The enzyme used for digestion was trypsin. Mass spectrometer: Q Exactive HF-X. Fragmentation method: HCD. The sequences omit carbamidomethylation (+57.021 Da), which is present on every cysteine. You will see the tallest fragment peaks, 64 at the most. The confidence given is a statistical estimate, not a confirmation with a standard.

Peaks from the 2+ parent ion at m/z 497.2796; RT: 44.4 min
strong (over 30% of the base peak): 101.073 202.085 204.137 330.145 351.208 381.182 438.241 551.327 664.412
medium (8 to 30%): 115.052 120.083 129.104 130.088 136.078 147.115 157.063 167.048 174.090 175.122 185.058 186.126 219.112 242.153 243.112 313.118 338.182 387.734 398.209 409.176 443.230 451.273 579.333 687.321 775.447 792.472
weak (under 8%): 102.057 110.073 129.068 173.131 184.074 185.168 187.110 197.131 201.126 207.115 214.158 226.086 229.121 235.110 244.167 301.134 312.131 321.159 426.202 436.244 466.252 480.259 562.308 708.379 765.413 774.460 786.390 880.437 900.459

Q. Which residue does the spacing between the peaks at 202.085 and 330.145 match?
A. The difference is 128.060, which corresponds to glutamine (Q), residue mass 128.059.

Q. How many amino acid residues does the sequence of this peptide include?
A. Residue count: 9.

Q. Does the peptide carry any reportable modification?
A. No, none to report.

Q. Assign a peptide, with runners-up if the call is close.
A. SNQLISFGK
Probability correct: 99%
Runners-up: none in contention

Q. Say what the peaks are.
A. Q immonium 101.073 | F immonium 120.083 | y(1)-18 129.104 | y(1)-17 130.088 | y(1) 147.115 | internal-IS-28 173.131 | a(2) 174.090 | b(2)-18 184.074 | b(2)-17 185.058 | y(2)-18 186.126 | y(2)-17 187.110 | internal-IS 201.126 | b(2) 202.085 | y(2) 204.137 | internal-SF-28 207.115 | internal-QL-28 214.158 | internal-SF 235.110 | internal-QL 242.153 | internal-NQ 243.112 | b(3)-18 312.131 | b(3)-17 313.118 | b(3) 330.145 | y(3) 351.208 | y(7)-18^2 387.734 | b(4)-17 426.202 | y(4) 438.241 | b(4) 443.230 | y(5) 551.327 | y(6) 664.412 | y(7)-18 774.460 | y(7)-17 775.447 | y(7) 792.472

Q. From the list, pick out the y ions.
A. y1, y2, y3, y4, y5, y6 and y7.